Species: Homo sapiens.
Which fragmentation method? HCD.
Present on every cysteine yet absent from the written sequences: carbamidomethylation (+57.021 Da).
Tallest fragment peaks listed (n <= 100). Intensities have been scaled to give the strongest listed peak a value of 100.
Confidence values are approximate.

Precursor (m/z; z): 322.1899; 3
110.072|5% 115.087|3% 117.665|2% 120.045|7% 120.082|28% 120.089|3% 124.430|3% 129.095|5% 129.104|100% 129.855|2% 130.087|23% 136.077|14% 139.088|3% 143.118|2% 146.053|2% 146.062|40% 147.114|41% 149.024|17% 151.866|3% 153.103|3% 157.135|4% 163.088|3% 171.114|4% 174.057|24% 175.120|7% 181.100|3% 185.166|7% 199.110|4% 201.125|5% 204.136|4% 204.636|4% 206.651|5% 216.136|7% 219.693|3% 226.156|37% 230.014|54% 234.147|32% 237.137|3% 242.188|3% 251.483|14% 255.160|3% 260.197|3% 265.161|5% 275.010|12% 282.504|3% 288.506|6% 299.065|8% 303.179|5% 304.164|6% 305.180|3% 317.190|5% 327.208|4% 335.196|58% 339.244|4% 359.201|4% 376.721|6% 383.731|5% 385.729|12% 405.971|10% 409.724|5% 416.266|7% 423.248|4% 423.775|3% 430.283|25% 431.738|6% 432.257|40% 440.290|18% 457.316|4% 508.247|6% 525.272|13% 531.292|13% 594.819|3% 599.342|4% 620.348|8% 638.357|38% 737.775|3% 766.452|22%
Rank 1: TPKFRTSK, probable, 90%
Chemical formula: C43H73N13O12
Calculated mass: 963.5502 Da
Precursor error: -2.4 ppm
Bonds covered: 6 of 7
Residues whose order the peaks leave open: F4-R5
Ions assigned: imm F (120.082), y1-H2O (129.104), y1-NH3 (130.087), y1 (147.114), a2 (171.114), b2-H2O (181.100), b2 (199.110), y2-H2O (216.136), y2 (234.147), y7^3 (288.506), b3 (327.208), y3 (335.196), y6^2 (383.731), b7^2 (409.724), y7-H2O^2 (423.248), y7^2 (432.257), y5-H2O (620.348), y5 (638.357), y6 (766.452)